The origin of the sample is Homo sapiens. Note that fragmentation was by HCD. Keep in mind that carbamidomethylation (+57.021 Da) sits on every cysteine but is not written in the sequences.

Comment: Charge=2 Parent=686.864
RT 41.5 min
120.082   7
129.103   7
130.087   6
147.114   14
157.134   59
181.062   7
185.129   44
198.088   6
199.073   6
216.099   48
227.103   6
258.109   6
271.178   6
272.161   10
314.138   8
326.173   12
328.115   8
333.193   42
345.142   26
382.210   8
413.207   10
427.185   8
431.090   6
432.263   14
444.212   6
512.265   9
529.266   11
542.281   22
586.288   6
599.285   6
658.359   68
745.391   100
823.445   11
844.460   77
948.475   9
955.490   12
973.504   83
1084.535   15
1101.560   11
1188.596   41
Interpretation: ALSQEVSPEVWK - 0.99
Chemical formula: C62H97N15O20
Monoisotopic mass: 1371.7034 Da
Explained intensity: 90%
Species: Homo sapiens
Residues the ladder does not order: A1-L2, P8-E9
Assignments:
y1-H2O	129.103
y1-NH3	130.087
y1	147.114
a2	157.134
b2	185.129
int SQ-H2O	198.088
int SQ	216.099
int PE	227.103
int QE	258.109
b3	272.161
int SPE	314.138
int PEV	326.173
y2	333.193
int SQE	345.142
b4-H2O	382.210
int EVSP	413.207
y3	432.263
int SQEV	444.212
b5	529.266
y9-H2O^2	542.281
y10-NH3^2	586.288
y5	658.359
y6	745.391
y7	844.460
y8-H2O	955.490
y8	973.504
y9-NH3	1084.535
y9	1101.560
y10	1188.596